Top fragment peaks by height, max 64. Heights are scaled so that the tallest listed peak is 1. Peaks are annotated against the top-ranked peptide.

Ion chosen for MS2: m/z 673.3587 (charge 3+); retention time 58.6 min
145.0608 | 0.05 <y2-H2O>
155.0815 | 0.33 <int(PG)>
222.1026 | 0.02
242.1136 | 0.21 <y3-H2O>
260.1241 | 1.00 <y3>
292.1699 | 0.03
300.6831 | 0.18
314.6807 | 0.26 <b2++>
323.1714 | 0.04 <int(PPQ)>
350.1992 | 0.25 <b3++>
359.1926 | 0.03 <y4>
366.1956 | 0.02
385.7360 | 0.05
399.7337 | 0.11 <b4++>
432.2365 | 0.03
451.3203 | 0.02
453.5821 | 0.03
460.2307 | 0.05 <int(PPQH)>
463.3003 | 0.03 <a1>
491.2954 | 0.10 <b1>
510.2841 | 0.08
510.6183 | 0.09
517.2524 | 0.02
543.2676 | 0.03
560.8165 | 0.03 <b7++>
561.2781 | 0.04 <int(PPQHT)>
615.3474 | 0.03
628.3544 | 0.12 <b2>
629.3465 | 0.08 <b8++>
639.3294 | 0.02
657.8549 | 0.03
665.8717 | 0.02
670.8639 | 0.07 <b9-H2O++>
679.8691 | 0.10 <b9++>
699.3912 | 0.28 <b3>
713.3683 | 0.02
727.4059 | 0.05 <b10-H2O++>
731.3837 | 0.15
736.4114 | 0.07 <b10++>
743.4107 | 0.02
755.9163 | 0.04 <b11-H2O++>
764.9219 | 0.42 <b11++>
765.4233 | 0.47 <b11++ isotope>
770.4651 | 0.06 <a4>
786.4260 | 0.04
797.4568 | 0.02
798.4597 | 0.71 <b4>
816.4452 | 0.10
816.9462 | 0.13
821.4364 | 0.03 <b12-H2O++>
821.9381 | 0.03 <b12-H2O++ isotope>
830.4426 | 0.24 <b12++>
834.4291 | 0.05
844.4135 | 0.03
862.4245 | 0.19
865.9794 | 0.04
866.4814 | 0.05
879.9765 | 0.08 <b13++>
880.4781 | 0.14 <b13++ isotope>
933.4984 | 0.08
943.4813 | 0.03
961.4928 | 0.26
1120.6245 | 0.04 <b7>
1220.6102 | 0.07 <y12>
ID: (tmtpro)-WHAVPPQHTLGMVPGS
P(correct): 0.99
Chemical formula: C86[13C]7H141N23[15N]2O23S
Calculated mass: 2017.0528 Da
Precursor mass error: +0.7 ppm
Intensity explained: 75%
Backbone bonds with an ion: 11 of 15
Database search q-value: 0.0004
Protein match: Chondroitin sulfate proteoglycan 5 (Cspg5, Q71M36)
Protein's organism: Mus musculus
Residues whose order the peaks leave open: P5-Q7, P14-S16

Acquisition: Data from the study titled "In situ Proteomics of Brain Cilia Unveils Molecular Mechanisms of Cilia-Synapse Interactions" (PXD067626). Taxonomy: Mus musculus. The proteins underwent trypsin digestion. Fragmentation = HCD.